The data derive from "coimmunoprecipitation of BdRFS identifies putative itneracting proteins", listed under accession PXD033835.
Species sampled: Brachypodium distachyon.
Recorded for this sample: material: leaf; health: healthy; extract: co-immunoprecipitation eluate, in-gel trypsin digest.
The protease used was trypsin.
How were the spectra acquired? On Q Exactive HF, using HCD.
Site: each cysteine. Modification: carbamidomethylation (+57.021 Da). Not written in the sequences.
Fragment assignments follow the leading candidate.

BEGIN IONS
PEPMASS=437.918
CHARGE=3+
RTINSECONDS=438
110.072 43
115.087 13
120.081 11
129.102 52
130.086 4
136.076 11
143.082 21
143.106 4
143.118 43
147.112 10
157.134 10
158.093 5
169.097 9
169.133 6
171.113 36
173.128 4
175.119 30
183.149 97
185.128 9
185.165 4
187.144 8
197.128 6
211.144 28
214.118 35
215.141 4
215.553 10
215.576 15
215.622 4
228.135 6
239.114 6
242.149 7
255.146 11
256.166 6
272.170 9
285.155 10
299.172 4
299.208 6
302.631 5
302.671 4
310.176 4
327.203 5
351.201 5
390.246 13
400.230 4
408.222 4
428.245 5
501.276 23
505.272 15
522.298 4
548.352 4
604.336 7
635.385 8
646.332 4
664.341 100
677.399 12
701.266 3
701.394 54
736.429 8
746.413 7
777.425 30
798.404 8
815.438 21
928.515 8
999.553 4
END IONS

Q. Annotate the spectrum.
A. 143.118 [a2], 158.093 [y1-NH3], 171.113 [b2], 175.119 [y1], 214.118 [internal AAA], 242.149 [b3], 256.166 [internal AAL], 285.155 [internal AAAA], 299.172 [internal ALN], 302.671 [y5 2+], 327.203 [internal AAAL], 351.201 [y6 2+], 390.246 [y3], 408.222 [y7 2+], 505.272 [y4], 604.336 [y5], 701.394 [y6], 798.404 [y7-NH3], 815.438 [y7], 928.515 [y8], 999.553 [y9]

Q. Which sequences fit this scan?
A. VAAAALNPVDSKR
Assignment confidence: near certain

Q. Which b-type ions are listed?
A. b2 and b3.

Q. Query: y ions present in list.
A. y1, y3, y4, y5, y6, y7, y8 and y9.